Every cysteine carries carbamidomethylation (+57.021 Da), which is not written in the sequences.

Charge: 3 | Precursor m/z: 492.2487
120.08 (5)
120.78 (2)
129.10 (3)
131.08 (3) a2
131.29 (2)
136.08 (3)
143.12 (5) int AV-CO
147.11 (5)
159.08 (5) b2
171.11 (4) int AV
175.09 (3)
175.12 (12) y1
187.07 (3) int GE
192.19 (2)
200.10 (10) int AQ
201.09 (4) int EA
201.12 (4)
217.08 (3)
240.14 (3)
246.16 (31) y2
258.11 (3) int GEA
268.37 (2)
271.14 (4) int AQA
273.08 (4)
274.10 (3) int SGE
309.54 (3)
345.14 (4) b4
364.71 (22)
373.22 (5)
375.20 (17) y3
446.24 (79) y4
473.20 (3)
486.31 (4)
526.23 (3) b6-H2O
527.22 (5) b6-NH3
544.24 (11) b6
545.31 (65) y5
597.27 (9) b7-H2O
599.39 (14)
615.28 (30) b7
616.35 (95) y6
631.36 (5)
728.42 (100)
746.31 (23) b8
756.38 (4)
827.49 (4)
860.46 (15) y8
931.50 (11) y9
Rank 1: ASGEAQAMLAVAEAR (98%)
Modified residues: none | Mass error: -0.2 ppm | Explained intensity: 69% | Bond coverage: 11 of 14 | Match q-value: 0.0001 | Neutral mass: 1473.724 Da

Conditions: Organisms in this study: Spodoptera frugiperda and Trichoplusia ni. The peptides come from proteins digested with trypsin. Charge deconvolution was applied to those fragments whose charge was readable.